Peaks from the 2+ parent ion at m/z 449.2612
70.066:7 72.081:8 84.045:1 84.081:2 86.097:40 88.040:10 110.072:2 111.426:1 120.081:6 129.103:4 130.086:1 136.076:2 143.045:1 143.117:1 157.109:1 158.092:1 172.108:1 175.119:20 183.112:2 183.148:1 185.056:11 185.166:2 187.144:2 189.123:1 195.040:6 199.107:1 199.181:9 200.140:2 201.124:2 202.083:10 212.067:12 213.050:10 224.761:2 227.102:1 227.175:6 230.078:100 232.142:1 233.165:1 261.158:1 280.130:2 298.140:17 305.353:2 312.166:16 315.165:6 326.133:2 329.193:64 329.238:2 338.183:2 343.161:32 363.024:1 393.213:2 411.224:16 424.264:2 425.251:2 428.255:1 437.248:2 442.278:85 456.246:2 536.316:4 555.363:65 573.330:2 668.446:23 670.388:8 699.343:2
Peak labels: 175.119: y1, 232.142: y2, 329.193: y3, 442.278: y4, 555.363: y5, 668.446: y6, 230.078: b2, 343.161: b3, 456.246: b4, 157.109: y1-H2O, 158.092: y1-NH3, 312.166: y3-NH3, 425.251: y4-NH3, 212.067: b2-H2O, 213.050: b2-NH3, 326.133: b3-NH3, 88.040: a1, 202.083: a2, 315.165: a3, 199.181: LL-CO internal, 227.175: LL internal, 70.066: immonium P, 86.097: immonium L/I
Top hit: DNLLLPGR (firm, 99%)
PTMs: none; Chemical formula: C39H68N12O12; Cleavages seen: 6 of 7; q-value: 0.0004; Order taken from the database: D1-N2

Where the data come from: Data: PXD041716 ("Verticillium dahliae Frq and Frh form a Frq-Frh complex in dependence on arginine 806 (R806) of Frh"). The biological source of the sample is Verticillium dahliae JR2. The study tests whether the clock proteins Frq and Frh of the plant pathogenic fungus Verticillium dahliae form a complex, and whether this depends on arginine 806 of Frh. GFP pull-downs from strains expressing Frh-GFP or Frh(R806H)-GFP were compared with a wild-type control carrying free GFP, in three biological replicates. The sample: strain: JR2; material: mycelium; medium: simulated xylem medium; time: 2 days; extract: GFP pull-down eluate. Cleaved with trypsin. For these measurements the instrument was Q Exactive HF. Where isotope peaks gave a fragment's charge, it was converted to its singly charged m/z.